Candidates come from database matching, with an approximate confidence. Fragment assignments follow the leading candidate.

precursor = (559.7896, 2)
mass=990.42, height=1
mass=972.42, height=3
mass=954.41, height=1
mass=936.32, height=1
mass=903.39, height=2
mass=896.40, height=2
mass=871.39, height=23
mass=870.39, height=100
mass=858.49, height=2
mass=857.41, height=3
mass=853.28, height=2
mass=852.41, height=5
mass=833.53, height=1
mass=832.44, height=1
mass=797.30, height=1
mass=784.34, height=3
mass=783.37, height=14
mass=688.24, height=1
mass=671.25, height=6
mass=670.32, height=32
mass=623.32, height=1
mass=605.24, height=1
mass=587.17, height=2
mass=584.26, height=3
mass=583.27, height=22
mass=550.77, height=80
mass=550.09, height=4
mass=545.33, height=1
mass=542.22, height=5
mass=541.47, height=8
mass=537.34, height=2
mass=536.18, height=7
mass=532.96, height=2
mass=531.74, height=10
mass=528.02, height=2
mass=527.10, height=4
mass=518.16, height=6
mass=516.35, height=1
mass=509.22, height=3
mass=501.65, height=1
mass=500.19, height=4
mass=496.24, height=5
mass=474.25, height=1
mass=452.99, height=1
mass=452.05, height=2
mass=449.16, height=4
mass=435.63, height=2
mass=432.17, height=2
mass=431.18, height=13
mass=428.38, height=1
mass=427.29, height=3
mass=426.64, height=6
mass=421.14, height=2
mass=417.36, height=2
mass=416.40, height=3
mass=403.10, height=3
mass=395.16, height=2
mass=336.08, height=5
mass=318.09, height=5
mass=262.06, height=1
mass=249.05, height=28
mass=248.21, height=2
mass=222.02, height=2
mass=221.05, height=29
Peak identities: 395.16 -> y3+, 496.24 -> y4+, 583.27 -> y5+, 670.32 -> y6+, 783.37 -> y7+, 870.39 -> y8+, 509.22 -> y9++, 249.05 -> b2+, 336.08 -> b3+, 449.16 -> b4+, 536.18 -> b5+, 871.39 -> b8+, 972.42 -> b9+, 852.41 -> y8-H2O+, 318.09 -> b3-H2O+, 431.18 -> b4-H2O+, 518.16 -> b5-H2O+, 221.05 -> a2+, 550.77 -> p-H2O++, 432.17 -> b4-H2O+ 13C, 537.34 -> b5+ 13C, 584.26 -> y5+ 13C, 671.25 -> y6+ 13C, 784.34 -> y7+ 13C
Match: TFSISSTFTK
Posterior probability: 0.99
Runners-up: none close
Formula: C51H79N11O17; Calculated monoisotopic mass: 1117.5655 Da; Precursor mass error: -0.8 ppm; Explained intensity: 81%; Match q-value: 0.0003

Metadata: The sample: run type: standard; material: synthetic tryptic peptide pool. Setup: Orbitrap Fusion ETD, CID. Fragment m/z values are accurate only to about 0.5. The peptides are synthetic standards.